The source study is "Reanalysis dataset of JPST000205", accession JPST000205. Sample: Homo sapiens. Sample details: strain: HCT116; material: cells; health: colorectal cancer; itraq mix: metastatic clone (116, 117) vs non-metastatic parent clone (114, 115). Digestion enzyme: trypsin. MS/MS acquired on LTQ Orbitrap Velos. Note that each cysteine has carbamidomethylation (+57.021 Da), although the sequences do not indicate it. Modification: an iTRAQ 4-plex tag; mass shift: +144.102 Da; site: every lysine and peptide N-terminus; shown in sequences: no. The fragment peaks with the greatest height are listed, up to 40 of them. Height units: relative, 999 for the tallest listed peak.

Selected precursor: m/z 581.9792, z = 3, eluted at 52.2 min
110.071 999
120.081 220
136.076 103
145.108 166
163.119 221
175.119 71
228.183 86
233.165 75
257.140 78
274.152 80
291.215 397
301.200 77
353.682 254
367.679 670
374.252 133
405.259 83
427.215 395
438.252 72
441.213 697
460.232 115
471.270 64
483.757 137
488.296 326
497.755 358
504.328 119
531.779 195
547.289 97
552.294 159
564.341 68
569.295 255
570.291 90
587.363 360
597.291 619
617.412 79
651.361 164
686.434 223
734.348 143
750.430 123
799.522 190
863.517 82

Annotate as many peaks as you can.
immonium H (110.07), immonium F (120.08), cleaved tag (145.11), b(1) (274.15), y(1) (291.22), b(4)(2+) (367.68), y(2)-64 (374.25), y(2) (438.25), b(5)(2+) (441.21), b(2) (460.23), y(3)-64 (488.30), b(6)(2+) (497.76), b(7)(2+) (547.29), y(3) (552.29), a(3) (569.30), y(4)-64 (587.36), b(3) (597.29), y(4) (651.36), y(5)-64 (686.43), b(4) (734.35), y(5) (750.43), y(6)-64 (799.52), y(6) (863.52)

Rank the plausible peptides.
EWHHFLVVNM(+15.99)K, 0.99

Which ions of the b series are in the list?
b1, b2, b3, b4, b5, b6 and b7.

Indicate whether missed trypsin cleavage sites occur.
There are none.

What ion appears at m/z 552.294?
That's y(3) at m/z 552.294, in other words the last 3 residues (NMK), charge 1+.